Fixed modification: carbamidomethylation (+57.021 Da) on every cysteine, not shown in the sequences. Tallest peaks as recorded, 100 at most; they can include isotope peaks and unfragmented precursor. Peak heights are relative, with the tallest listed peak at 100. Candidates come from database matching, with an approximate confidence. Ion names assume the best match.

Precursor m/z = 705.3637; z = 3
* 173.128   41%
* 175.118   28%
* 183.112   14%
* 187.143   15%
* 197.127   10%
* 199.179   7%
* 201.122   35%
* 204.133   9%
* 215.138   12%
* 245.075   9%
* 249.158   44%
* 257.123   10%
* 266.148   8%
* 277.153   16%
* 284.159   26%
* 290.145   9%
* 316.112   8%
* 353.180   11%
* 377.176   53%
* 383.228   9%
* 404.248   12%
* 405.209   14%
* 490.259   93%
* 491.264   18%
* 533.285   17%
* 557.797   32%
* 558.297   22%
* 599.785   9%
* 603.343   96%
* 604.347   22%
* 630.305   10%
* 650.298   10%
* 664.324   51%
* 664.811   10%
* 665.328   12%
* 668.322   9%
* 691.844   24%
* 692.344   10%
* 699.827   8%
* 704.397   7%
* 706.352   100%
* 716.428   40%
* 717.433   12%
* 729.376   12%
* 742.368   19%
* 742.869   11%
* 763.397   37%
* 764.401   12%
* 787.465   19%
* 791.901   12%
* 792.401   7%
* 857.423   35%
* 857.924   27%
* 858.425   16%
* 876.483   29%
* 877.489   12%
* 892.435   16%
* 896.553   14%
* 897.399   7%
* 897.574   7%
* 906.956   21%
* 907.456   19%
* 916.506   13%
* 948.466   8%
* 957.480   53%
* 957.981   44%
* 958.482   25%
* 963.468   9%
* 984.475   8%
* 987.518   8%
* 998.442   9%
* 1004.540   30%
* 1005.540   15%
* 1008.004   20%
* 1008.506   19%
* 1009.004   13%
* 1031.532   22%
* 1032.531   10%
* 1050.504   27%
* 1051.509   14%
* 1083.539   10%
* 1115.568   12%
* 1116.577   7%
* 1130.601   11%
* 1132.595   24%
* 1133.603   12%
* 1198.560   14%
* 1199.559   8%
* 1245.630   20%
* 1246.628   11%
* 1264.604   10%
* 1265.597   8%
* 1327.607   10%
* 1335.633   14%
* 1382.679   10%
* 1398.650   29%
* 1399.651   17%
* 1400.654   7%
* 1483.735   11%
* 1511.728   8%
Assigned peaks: a2 at 173.128, y1 at 175.118, b2-H2O at 183.112, b2 at 201.122, internal DE at 245.075, y2 at 290.145, internal DEA at 316.112, y3 at 377.176, y4 at 490.259, y4 isotope at 491.264, b11²⁺ at 599.785, y5 at 603.343, y5 isotope at 604.347, y12²⁺ at 691.844, y12²⁺ isotope at 692.344, b13²⁺ at 699.827, y6 at 716.428, y6 isotope at 717.433, y13²⁺ at 742.368, y13²⁺ isotope at 742.869, y7 at 787.465, y14²⁺ at 791.901, y14²⁺ isotope at 792.401, y8 at 916.506, y17-H2O²⁺ at 948.466, y17²⁺ at 957.480, y17²⁺ isotope at 957.981, y17²⁺ 2nd isotope at 958.482, b9 at 984.475, y18²⁺ at 1008.004, y18²⁺ isotope at 1008.506, y18²⁺ 2nd isotope at 1009.004, y9 at 1031.532, y9 isotope at 1032.531, b10 at 1083.539, y10 at 1130.601, b11 at 1198.560, b11 isotope at 1199.559, y11 at 1245.630, y11 isotope at 1246.628, b12 at 1327.607, y12 at 1382.679, b13 at 1398.650, b13 isotope at 1399.651, b13 2nd isotope at 1400.654, y13 at 1483.735, b14 at 1511.728
Top candidate: VTALM(ox)VTHDVDEALLLSDR, very strong, 99%
Elemental formula: C90H152N24O32S
Calculated mass: 2113.0725 Da
Mass error: -1.5 ppm
Explained intensity: 51%
Observed mass: 2113.069 Da
Apparently also in the isolation window: YLQQLVMESLGK (2+), giving y2 at 204.133, b2 at 277.153, y4 at 404.248, b3 at 405.209, y7 at 763.397, y8 at 876.483, y9 at 1004.540, y10 at 1132.595

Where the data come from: Peptides were produced with trypsin as the protease. Mass spectrometer Q Exactive, fragmentation HCD.